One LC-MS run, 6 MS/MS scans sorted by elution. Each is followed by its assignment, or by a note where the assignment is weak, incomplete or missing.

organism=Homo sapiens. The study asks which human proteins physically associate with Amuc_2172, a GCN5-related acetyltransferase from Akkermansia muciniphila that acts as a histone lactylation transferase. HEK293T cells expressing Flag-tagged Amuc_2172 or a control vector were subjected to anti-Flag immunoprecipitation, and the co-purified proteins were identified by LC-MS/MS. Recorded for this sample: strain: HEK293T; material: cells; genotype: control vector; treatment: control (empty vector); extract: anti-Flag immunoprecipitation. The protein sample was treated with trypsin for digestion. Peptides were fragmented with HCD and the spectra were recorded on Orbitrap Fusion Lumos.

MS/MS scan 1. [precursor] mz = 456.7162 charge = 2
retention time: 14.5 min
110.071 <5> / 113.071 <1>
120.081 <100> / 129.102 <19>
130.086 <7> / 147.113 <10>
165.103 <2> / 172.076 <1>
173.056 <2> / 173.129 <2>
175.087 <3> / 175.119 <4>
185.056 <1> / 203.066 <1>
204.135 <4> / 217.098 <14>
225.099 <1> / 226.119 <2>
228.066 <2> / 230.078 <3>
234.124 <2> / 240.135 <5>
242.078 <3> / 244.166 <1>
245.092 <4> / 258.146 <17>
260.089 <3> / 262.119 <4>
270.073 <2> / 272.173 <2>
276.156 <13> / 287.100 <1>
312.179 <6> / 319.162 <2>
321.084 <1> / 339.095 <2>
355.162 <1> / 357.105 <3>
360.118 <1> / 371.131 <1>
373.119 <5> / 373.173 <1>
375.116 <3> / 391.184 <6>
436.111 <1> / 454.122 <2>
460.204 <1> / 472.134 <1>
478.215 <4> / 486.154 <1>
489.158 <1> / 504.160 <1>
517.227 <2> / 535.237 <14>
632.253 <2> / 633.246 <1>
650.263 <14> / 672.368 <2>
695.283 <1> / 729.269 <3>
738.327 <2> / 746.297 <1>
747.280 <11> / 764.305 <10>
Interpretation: unknown

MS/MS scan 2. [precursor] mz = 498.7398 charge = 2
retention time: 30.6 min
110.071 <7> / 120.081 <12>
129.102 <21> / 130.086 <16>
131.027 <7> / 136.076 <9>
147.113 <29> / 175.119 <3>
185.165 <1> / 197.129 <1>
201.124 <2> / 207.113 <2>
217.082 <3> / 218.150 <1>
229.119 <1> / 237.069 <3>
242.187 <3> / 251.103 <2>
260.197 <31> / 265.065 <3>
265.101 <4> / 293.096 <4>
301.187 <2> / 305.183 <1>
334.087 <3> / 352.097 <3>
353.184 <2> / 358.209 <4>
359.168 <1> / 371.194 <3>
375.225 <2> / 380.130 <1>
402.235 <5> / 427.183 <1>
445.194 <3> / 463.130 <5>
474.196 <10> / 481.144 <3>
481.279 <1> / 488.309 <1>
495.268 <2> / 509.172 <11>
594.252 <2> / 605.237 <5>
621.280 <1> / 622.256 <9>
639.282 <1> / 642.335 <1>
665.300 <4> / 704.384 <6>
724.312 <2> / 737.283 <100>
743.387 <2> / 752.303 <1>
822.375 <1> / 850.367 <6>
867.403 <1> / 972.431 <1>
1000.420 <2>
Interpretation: none found

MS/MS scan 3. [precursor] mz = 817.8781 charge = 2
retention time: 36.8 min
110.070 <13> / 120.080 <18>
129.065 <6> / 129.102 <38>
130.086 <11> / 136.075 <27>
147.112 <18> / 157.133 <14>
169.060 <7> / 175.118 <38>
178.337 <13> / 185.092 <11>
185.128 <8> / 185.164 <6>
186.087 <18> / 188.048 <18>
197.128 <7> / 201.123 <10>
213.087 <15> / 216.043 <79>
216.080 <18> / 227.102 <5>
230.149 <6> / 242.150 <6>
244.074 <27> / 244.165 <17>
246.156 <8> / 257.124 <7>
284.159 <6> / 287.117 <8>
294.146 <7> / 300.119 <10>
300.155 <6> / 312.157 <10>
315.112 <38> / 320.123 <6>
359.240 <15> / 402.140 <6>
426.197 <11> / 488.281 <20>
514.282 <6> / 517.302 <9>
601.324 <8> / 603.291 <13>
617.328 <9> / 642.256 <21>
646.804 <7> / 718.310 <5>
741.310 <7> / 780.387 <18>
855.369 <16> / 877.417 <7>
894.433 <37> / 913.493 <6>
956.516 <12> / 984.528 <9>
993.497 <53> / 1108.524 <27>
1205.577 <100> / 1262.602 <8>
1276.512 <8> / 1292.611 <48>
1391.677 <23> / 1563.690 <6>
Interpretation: unassigned

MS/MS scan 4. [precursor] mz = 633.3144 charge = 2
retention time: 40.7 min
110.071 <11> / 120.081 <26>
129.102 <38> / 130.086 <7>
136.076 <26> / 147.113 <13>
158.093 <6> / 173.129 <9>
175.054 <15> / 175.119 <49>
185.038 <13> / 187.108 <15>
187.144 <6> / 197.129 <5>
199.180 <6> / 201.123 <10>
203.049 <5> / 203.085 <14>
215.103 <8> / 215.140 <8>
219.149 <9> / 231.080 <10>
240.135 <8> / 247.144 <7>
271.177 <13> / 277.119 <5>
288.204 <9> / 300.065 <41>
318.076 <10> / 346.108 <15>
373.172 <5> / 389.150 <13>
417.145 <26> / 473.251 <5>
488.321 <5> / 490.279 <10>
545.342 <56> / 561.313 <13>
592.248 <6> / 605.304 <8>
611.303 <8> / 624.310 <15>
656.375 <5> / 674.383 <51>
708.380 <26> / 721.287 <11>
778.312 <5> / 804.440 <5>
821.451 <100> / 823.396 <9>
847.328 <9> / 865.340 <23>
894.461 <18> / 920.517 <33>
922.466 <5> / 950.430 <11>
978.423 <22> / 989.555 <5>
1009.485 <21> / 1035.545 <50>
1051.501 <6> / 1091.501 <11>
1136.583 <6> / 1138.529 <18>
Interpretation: M(ox)T(-h2o)DVFEGSIIR (prob. 90%)
Monoisotopic mass: 1264.6122 Da | Share of listed intensity explained: 60% | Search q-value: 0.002 | Protein match: Exosome RNA helicase MTR4 (MTREX, P42285) | Protein's organism: Homo sapiens
Interpreted peaks:
  120.081 immonium F
  158.093 y1-NH3
  173.129 SI-CO internal
  175.119 y1
  187.108 DV-CO internal
  201.123 SI internal
  203.085 a2
  215.103 DV internal
  219.149 VF-CO internal
  231.080 b2
  247.144 VF internal
  271.177 y2-NH3
  277.119 FE internal
  288.204 y2
  346.108 b3
  488.321 y4
  545.342 y5
  592.248 b5
  624.310 p-H2O²⁺
  656.375 y6-H2O
  674.383 y6
  721.287 b6
  778.312 b7
  821.451 y7
  847.328 b8-H2O
  865.340 b8
  920.517 y8
  950.430 a9
  978.423 b9
  1035.545 y9
  1091.501 b10

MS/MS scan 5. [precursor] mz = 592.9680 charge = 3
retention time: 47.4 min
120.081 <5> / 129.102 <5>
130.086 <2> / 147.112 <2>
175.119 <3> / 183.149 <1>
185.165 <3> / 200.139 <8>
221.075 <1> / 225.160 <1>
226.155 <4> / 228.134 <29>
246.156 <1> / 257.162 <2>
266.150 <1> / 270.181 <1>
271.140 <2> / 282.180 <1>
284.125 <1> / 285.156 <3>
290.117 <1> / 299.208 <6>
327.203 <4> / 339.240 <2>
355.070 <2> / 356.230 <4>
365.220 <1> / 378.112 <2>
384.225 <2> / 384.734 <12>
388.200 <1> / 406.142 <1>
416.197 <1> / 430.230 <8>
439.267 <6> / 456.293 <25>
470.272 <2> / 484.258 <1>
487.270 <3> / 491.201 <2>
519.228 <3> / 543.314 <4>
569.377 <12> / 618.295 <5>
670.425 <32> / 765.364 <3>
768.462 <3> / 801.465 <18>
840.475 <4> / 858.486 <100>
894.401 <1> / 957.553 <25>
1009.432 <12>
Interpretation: M(ox)FE(-h2o)IVFEDPKIPGEK (prob. 85%)
Monoisotopic mass: 1775.8804 Da | Share of listed intensity explained: 18% | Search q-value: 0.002 | Protein match: Bifunctional glutamate/proline--tRNA ligase (EPRS1, P07814) | Protein's organism: Homo sapiens
Interpreted peaks:
  120.081 immonium F
  129.102 y1-H2O
  130.086 y1-NH3
  147.112 y1
  327.203 y6-H2O²⁺
  384.734 y7²⁺
  406.142 b3
  430.230 y4
  519.228 b4
  543.314 y5
  618.295 b5
  765.364 b6
  768.462 y7
  894.401 b7
  1009.432 b8

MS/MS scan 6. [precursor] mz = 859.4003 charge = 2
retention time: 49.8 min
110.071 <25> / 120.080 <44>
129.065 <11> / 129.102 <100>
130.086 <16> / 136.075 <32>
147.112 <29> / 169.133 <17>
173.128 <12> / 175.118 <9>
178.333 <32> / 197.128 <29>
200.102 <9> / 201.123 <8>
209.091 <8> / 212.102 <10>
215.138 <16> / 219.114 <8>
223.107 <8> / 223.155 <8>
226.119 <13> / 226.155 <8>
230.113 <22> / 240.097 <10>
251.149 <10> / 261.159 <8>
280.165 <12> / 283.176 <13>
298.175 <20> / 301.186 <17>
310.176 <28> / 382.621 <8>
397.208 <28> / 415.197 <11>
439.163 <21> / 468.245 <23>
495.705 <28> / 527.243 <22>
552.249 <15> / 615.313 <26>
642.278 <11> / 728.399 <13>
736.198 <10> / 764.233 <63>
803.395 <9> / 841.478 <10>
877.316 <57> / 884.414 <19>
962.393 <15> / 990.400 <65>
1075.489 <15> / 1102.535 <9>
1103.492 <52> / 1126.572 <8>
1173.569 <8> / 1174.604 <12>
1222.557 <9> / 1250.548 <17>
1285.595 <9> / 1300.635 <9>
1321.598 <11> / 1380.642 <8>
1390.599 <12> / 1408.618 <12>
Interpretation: M(ox)NS(-h2o)SC(cam)ADILLFASYK (prob. 30%); or M(ox)NSS(-h2o)C(cam)ADILLFASYK (prob. 30%); or M(ox)NSSC(cam)AD(-h2o)ILLFASYK (prob. 30%)
Protein match: Pre-mRNA-processing-splicing factor 8 (PRPF8, Q6P2Q9) | Protein's organism: Homo sapiens
Interpreted peaks (best match):
  120.080 immonium F
  129.102 y1-H2O
  130.086 y1-NH3
  136.075 immonium Y
  147.112 y1
  219.114 FA internal
  261.159 LF internal
  310.176 y2
  397.208 y3
  468.245 y4
  615.313 y5
  728.399 y6
  764.233 b7
  841.478 y7
  877.316 b8
  990.400 b9
  1075.489 a10
  1103.492 b10
  1222.557 a11
  1250.548 b11
  1321.598 b12
  1390.599 b13-H2O
  1408.618 b13